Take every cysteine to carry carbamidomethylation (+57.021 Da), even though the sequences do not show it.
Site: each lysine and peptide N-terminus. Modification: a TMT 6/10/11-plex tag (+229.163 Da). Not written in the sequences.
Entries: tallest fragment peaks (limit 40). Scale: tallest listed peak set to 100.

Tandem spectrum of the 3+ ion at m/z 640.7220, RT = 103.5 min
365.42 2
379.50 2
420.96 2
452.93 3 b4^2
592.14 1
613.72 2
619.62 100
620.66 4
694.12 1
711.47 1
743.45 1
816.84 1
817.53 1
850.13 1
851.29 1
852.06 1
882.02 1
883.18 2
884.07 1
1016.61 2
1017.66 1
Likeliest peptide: KGLM(ox)PSQIGVFLR
Certainty: high, 90%
Could also be: -
Formula: C82[13C]8H152N20[15N]2O21S
Calculated mass: 1919.1432 Da
Precursor error: +0.5 ppm
Explained intensity: 2%
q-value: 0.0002
Source protein: 40S ribosomal protein S13 (PAPYR_401, A0ABQ8V238)
Residues: 43-55
Protein's organism: Paratrimastix pyriformis

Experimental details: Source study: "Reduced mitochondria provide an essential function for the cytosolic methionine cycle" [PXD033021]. Biological source: Paratrimastix pyriformis. The sample: material: cells; tmt channels: differential centrifugation subcellular fractions (LOPIT). Digestion enzyme: trypsin. The measurements used Orbitrap Fusion as the mass spectrometer and CID for fragmentation. Fragments were measured at unit resolution, so match them within 0.5 m/z.